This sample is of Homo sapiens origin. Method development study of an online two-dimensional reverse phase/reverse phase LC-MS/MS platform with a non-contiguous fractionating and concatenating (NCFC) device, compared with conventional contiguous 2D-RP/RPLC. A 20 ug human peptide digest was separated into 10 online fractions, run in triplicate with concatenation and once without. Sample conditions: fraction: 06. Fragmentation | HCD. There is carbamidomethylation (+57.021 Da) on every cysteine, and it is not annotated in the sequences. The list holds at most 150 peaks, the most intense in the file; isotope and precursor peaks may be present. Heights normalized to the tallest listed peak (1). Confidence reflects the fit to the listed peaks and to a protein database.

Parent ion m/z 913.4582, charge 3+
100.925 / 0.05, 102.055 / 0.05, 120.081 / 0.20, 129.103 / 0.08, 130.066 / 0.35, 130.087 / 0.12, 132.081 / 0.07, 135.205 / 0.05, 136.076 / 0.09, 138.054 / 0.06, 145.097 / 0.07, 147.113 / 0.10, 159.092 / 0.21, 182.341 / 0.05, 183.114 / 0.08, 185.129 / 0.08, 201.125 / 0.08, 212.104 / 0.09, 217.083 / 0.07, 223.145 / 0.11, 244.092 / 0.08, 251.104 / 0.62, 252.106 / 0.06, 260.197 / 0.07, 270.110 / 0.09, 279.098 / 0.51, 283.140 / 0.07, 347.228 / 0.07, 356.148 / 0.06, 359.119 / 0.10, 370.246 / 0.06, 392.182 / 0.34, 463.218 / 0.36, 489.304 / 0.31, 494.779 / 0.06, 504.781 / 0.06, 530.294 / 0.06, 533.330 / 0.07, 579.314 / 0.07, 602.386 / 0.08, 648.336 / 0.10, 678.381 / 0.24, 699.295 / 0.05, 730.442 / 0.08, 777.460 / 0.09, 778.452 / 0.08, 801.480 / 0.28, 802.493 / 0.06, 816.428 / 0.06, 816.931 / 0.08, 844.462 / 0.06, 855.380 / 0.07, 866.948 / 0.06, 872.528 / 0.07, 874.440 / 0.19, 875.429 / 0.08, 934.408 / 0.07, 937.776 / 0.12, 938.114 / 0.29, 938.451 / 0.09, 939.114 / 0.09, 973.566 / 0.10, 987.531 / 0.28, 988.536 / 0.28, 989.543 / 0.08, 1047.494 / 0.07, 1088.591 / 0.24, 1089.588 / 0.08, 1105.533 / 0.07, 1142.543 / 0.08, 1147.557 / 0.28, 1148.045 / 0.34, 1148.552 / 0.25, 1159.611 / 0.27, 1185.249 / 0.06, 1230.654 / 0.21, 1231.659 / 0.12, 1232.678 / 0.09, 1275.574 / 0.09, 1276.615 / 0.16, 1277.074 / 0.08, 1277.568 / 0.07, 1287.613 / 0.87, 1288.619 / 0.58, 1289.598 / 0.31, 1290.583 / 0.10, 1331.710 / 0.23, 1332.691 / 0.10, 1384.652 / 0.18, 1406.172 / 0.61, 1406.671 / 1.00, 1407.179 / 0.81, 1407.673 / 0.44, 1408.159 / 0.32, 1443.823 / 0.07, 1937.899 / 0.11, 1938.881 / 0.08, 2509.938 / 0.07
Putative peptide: DYIALNEDLSSWTAADTAAQITQLK (99%)
Modifications: none
Molecular formula: C120H188N30O43
Theoretical neutral mass: 2737.3447 Da
Explained intensity: 30%
Bonds covered: 17 of 24
Order not shown by the fragments: D1-Y2, L5-D8, S10-W12, T22-Q23
Matched peaks: 102.055: imm. E, 129.103: y1-18, 130.087: y1-17, 136.076: imm. Y, 147.113: y1, 159.092: imm. W, 251.104: a2, 252.106: a2 iso1, 260.197: y2, 279.098: b2, 359.119: int NED, 370.246: y3-18, 392.182: b3, 463.218: b4, 489.304: y4, 602.386: y5, 730.442: y6, 801.480: y7, 872.528: y8, 934.408: b8, 973.566: y9, 1047.494: b9, 1088.591: y10, 1089.588: y10 iso1, 1159.611: y11, 1230.654: y12, 1231.659: y12 iso1, 1331.710: y13, 1937.899: b18